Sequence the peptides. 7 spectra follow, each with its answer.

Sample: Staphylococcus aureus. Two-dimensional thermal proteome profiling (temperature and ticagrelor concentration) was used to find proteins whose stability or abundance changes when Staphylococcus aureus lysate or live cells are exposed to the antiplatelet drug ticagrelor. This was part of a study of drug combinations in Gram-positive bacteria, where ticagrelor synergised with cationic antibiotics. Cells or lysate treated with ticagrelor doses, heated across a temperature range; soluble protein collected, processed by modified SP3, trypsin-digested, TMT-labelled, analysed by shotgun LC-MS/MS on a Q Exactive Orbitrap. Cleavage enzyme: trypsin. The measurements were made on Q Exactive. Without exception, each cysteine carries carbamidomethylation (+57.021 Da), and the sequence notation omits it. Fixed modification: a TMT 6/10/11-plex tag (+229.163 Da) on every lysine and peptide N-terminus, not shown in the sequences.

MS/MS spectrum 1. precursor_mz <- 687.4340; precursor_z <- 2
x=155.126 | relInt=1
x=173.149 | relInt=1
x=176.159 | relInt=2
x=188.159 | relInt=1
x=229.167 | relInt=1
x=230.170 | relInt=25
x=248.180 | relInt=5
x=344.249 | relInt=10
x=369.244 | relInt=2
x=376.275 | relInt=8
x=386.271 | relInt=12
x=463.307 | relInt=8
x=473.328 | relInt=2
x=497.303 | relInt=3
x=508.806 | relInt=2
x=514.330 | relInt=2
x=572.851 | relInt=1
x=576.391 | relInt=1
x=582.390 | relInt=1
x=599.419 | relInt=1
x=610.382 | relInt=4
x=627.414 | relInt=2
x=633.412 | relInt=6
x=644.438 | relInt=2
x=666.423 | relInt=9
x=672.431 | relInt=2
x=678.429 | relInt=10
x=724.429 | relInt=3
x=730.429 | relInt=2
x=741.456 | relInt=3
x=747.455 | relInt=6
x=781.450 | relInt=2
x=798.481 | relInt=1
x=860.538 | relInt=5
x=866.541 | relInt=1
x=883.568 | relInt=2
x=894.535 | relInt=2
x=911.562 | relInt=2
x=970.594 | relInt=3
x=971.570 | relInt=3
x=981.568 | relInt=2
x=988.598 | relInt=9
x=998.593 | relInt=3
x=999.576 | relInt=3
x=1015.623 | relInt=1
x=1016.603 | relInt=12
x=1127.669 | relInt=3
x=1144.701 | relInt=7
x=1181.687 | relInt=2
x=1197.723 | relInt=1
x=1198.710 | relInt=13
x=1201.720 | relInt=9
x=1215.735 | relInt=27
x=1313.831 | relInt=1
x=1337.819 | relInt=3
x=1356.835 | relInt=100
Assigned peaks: y1 at 376.275, y2 at 463.307, y3 at 576.391, y4 at 633.412, y5 at 747.455, y6 at 860.538, y7 at 988.598, b1 at 386.271, b2 at 514.330, b3 at 627.414, b4 at 741.456, b5 at 798.481, b6 at 911.562, b7 at 998.593, y5-NH3 at 730.429, y7-H2O at 970.594, y7-NH3 at 971.570, b2-NH3 at 497.303, b3-NH3 at 610.382, b4-NH3 at 724.429, b5-NH3 at 781.450, b6-NH3 at 894.535, b7-NH3 at 981.568, a3 at 599.419, a6 at 883.568, precursor-H2O++ at 678.429, intact tag at 230.170
Sequence: RQINGLSK (secure)

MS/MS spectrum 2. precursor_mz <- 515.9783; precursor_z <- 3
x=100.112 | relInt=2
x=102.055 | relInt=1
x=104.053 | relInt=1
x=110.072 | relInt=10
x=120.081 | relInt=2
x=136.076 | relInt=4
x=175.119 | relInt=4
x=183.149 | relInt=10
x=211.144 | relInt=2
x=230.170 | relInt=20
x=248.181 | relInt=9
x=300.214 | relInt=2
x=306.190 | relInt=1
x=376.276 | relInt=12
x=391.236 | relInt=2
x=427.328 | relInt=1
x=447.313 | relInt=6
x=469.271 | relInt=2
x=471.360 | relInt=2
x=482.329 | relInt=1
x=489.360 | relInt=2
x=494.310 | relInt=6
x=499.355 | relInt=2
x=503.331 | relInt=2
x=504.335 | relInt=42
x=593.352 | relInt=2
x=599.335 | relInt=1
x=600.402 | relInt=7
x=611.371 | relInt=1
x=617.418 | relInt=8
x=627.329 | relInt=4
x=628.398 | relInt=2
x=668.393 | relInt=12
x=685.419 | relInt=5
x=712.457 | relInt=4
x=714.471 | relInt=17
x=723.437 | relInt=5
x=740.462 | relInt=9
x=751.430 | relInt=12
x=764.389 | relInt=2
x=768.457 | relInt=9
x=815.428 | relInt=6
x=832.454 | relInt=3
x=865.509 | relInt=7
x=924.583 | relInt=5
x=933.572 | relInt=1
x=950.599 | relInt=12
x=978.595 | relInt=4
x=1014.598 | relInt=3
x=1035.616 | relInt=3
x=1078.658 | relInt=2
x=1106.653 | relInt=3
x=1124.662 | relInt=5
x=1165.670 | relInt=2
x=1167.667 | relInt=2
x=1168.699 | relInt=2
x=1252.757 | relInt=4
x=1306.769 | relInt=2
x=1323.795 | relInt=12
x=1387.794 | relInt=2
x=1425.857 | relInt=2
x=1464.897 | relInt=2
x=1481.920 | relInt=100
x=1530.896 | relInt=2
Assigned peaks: y1 at 376.276, y2 at 447.313, y3 at 504.335, y4 at 617.418, y5 at 714.471, b2 at 499.355, b3 at 628.398, b4 at 685.419, b5 at 832.454, b2-NH3 at 482.329, b3-NH3 at 611.371, b3-NH3++ at 306.190, b4-NH3 at 668.393, b5-CH4SO at 768.457, b5-NH3 at 815.428, b6-CH4SO at 865.509, b7-CH4SO at 978.595, b8-CH4SO at 1035.616, b9-CH4SO at 1106.653, a2 at 471.360, a3 at 600.402, imm E at 102.055, imm M at 104.053, intact tag at 230.170
Sequence: LREGM(+15.99)PIGAK (secure)

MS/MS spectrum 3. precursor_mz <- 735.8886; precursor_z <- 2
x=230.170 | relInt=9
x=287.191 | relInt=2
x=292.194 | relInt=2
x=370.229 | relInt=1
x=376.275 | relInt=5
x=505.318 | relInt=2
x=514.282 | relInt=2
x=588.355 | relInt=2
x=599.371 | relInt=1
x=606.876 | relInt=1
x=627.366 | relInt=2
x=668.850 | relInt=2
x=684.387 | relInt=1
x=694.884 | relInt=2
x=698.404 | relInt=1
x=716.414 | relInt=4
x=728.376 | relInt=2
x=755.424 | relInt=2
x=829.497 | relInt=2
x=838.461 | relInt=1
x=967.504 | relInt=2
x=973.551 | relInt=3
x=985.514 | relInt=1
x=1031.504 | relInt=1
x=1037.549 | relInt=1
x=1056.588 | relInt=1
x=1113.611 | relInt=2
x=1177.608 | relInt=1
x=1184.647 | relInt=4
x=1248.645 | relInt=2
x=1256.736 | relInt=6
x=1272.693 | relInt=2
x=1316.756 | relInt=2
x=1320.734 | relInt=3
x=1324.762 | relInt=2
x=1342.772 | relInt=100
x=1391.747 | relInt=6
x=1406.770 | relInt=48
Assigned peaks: y1 at 376.275, y2 at 505.318, y8 at 1037.549, b1 at 287.191, y3-CH4SO at 588.355, y5-CH4SO at 716.414, y6-CH4SO at 829.497, y8-CH4SO at 973.551, b2-CH4SO at 370.229, b4-CH4SO at 514.282, b5-CH4SO at 627.366, b6-CH4SO at 684.387, b7-CH4SO at 755.424, b9-CH4SO at 1031.504, intact tag at 230.170
Sequence: GM(+15.99)GSLGAM(+15.99)EK (probable)

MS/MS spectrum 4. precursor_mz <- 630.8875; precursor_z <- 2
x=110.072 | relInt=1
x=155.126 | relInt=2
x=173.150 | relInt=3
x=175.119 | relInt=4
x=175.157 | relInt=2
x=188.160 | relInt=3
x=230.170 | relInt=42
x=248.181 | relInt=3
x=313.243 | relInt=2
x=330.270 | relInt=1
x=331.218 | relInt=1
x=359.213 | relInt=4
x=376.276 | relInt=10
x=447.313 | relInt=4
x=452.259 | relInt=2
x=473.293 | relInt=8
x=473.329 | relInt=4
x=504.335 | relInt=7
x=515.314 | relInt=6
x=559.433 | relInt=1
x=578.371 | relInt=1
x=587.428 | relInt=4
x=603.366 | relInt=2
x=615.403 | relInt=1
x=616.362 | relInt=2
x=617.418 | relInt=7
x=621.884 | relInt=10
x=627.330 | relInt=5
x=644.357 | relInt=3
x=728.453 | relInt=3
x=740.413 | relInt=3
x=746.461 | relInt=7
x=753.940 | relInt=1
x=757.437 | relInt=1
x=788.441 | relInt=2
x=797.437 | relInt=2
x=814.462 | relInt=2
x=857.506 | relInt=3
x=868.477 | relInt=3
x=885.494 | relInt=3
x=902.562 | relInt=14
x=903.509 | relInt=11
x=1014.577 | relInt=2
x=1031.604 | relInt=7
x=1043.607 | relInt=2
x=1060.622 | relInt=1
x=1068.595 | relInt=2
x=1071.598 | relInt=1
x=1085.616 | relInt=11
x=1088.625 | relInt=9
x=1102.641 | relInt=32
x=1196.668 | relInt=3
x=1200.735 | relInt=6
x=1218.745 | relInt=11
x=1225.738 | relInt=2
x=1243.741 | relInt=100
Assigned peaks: y1 at 376.276, y2 at 447.313, y3 at 504.335, y4 at 617.418, y5 at 746.461, y6 at 902.562, b1 at 359.213, b2 at 515.314, b3 at 644.357, b4 at 757.437, b5 at 814.462, b6 at 885.494, y5-H2O at 728.453, b3-NH3 at 627.330, b4-NH3 at 740.413, b5-NH3 at 797.437, b6-NH3 at 868.477, a1 at 331.218, a3 at 616.362, a6 at 857.506, precursor-H2O++ at 621.884, intact tag at 230.170
Sequence: EREIGAK (secure)

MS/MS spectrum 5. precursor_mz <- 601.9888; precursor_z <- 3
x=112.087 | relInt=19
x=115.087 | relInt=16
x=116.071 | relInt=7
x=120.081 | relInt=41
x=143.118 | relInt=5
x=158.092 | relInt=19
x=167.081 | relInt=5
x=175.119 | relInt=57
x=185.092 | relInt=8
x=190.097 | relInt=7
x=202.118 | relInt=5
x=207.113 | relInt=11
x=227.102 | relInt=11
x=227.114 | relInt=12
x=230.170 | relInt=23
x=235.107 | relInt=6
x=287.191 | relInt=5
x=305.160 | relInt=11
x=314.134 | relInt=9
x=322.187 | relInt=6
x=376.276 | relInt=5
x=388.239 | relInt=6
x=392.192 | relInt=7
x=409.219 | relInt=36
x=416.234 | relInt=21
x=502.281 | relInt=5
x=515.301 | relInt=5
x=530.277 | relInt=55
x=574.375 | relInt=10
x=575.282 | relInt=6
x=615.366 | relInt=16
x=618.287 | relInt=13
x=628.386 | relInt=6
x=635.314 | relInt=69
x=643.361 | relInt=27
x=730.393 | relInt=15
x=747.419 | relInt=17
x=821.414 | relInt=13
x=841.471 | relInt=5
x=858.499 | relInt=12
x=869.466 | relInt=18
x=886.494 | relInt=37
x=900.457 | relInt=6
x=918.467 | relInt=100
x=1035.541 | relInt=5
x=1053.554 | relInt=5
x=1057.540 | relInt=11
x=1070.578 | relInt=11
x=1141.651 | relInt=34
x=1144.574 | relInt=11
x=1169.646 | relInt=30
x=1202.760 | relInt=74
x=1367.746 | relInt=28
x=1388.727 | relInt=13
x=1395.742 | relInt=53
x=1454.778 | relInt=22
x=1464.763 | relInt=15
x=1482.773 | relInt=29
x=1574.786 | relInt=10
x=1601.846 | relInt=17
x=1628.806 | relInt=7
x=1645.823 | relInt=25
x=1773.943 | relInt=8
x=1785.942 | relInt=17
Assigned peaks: y1 at 175.119, y2 at 322.187, y3 at 409.219, y5 at 635.314, y7 at 821.414, y8 at 918.467, y12 at 1388.727, b1 at 287.191, b2 at 416.234, b3 at 530.277, b4 at 643.361, b5 at 730.393, b6 at 886.494, b8 at 1070.578, b9 at 1169.646, b11 at 1395.742, b12 at 1482.773, y1-NH3 at 158.092, y2-NH3 at 305.160, y3-NH3 at 392.192, y5-NH3 at 618.287, y8-H2O at 900.457, y9-NH3 at 1057.540, y10-NH3 at 1144.574, b6-NH3 at 869.466, b8-NH3 at 1053.554, b12-H2O at 1464.763, a2 at 388.239, a3 at 502.281, a4 at 615.366, a6 at 858.499, a9 at 1141.651, a11 at 1367.746, a12 at 1454.778, internal PS-H2O at 167.081, internal PS at 185.092, internal SF-CO at 207.113, internal PE at 227.102, internal SF at 235.107, internal PES at 314.134, imm R-NH3 at 112.087, imm F at 120.081, intact tag at 230.170
Sequence: GENISRPSVPESFR (secure)

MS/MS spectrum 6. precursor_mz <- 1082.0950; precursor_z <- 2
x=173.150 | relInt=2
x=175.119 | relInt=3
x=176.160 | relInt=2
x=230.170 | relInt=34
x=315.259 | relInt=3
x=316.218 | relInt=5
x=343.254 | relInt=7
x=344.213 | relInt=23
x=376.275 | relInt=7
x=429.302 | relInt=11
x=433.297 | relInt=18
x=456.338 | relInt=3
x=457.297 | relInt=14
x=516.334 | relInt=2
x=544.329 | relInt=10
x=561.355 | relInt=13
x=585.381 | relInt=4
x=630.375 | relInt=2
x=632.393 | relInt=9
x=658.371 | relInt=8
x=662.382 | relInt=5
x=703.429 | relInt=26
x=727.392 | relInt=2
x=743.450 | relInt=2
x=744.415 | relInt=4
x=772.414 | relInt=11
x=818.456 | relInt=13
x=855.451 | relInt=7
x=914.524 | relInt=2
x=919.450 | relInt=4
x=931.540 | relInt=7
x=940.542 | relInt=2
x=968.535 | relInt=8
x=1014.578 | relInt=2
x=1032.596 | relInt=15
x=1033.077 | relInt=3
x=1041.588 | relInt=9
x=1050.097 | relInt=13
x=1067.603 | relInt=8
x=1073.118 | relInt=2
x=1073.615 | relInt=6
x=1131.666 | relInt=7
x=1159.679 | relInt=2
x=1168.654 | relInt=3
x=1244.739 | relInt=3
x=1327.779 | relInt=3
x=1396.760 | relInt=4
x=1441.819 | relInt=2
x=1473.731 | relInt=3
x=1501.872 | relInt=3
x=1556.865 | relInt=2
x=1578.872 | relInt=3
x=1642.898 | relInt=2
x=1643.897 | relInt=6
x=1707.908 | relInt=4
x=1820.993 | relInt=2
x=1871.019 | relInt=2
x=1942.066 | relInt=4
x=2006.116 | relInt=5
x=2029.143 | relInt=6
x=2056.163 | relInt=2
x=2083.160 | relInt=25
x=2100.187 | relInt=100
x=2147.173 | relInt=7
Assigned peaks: y1 at 376.275, y2 at 433.297, y3 at 561.355, y4 at 632.393, y5 at 703.429, y6 at 818.456, y7 at 931.540, y8 at 1032.596, y9 at 1131.666, y10 at 1244.739, b1 at 344.213, b2 at 457.297, b3 at 544.329, b4 at 658.371, b5 at 772.414, b6 at 919.450, y8-H2O at 1014.578, y11-CH4SO at 1327.779, y12-CH4SO at 1441.819, y12-H2O++ at 744.415, y14-CH4SO at 1642.898, b6-CH4SO at 855.451, b7-CH4SO at 968.535, b8-CH4SO at 1067.603, b9-CH4SO at 1168.654, b11-CH4SO at 1396.760, a1 at 316.218, a2 at 429.302, a3 at 516.334, a4 at 630.375, precursor-CH4SO++ at 1050.097, intact tag at 230.170
Sequence: NISNNM(+15.99)LVTIDAAQGK (secure)

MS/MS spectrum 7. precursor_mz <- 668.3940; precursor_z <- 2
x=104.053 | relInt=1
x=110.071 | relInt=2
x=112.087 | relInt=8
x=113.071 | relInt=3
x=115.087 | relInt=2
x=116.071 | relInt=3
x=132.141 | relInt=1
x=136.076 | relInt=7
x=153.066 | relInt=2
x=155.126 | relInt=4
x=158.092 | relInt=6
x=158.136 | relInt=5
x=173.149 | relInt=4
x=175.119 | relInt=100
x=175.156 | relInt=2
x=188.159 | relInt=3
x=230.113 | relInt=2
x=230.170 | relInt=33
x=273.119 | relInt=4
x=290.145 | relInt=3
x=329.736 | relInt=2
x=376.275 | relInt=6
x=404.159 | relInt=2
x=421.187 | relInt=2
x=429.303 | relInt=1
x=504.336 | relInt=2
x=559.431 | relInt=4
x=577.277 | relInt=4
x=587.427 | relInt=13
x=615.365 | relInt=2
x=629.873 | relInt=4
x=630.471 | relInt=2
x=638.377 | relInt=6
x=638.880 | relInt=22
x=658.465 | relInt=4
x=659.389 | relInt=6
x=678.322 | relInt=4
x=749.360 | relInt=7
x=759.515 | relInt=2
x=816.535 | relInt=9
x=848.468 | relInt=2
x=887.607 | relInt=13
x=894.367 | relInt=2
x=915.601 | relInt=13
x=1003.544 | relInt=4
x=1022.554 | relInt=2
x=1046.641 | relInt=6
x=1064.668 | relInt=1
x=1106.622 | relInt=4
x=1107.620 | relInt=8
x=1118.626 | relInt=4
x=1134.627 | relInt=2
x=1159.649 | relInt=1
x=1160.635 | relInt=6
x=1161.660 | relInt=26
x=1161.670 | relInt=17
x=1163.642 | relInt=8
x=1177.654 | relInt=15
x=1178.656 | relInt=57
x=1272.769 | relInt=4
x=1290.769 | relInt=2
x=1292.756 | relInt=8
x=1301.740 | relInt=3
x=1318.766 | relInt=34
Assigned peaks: y1 at 175.119, y2 at 290.145, y3 at 421.187, y5 at 577.277, y6 at 678.322, y7 at 749.360, b1 at 587.427, b2 at 658.465, b3 at 759.515, b4 at 816.535, b5 at 915.601, b6 at 1046.641, b7 at 1161.670, y1-NH3 at 158.092, y2-NH3 at 273.119, y3-NH3 at 404.159, a1 at 559.431, a2 at 630.471, a5 at 887.607, precursor-H2O++ at 659.389, internal ATG at 230.113, imm M at 104.053, imm R-NH3 at 112.087, intact tag at 230.170
Sequence: KATGVMDR (secure)